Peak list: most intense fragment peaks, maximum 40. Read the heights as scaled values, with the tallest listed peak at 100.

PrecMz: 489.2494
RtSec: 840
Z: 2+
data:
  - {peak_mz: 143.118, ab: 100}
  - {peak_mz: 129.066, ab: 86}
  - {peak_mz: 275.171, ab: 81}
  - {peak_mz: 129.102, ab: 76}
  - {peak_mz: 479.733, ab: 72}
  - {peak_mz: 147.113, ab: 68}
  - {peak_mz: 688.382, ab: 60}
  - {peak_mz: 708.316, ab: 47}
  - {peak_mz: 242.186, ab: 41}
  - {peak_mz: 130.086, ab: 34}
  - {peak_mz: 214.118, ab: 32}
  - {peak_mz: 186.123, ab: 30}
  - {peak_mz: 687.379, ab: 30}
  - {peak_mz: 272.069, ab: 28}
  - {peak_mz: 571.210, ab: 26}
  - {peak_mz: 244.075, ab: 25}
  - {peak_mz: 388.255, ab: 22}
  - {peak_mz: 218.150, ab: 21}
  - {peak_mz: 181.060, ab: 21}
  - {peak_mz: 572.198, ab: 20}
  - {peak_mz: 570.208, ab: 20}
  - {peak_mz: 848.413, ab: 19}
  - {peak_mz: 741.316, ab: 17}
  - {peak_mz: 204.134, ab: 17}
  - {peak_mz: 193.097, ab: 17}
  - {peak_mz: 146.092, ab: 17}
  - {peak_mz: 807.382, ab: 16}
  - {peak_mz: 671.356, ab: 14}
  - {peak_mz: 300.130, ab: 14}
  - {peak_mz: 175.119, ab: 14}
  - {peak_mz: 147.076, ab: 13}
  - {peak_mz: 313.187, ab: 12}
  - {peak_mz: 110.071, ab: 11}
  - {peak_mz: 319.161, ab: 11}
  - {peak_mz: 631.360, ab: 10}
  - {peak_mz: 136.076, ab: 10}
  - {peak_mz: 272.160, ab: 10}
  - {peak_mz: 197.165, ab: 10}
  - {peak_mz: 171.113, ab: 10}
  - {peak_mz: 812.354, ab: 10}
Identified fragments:
- y1 +K, 147.113
- y2 +G, 204.134
- y3 +D, 319.161
- y7, 708.316
- y8 +V, 807.382
- b1 +(cam)-L, 171.113
- y1-H2O, 129.102
- y1-NH3, 130.086
- y2-H2O, 186.123
- a1, 143.118
- a2, 242.186
Best candidate: (cam)-LVSSSQDGK
ID confidence: 0.90
PTMs: carbamidomethylation on the N-terminus
Precursor error: +1.7 ppm
Bond coverage: 5 of 8
Source protein: Guanine nucleotide-binding protein subunit beta-5 (GNB5, A0A3S5ZPL0)
Protein positions: 177-185
Organism: Bos taurus
Observed mass: 976.484 Da
Residues whose order the peaks leave open: S3-Q6

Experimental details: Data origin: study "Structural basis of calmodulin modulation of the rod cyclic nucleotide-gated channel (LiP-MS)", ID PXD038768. Origin (species): Bos taurus. The sample: material: rod outer segment membranes. For digestion, trypsin was used. Instrument: Orbitrap Exploris 480; fragmentation: HCD.